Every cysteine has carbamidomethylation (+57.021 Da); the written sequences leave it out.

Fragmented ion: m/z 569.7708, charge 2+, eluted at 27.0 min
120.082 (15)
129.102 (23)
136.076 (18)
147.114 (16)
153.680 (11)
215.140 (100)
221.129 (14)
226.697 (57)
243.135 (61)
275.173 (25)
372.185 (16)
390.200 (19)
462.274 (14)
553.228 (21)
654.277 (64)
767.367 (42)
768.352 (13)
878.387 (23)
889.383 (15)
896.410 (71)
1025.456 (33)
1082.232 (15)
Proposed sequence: LEELTM[Dioxidation]DGAK
Est. probability: 90%
Other candidates: -
Molecular formula: C46H79N11O20S
Share of listed intensity explained: 71%
Bond coverage: 8 of 9
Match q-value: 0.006
Precursor neutral mass: 1137.527 Da
Order not shown by the fragments: G8-A9
Annotation:
ion	m/z
a2	215.140
y8	896.410
y6	654.277
b2	243.135
y7	767.367
y9	1025.456
y3	275.173
y1-H2O	129.102
y5	553.228
y4	390.200
y4-H2O	372.185
y1	147.114

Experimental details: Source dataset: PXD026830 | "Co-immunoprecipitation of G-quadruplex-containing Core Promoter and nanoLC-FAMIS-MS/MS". Origin (species): Homo sapiens. Experimental condition: strain: HEK293T; material: nuclear extract; extract: pull-down with biotinylated G4-containing core promoter DNA; treatment: TMPyP4; dose: 20 µM. The protein sample was treated with trypsin for digestion. Spectra were recorded on Orbitrap Exploris 480 using HCD fragmentation.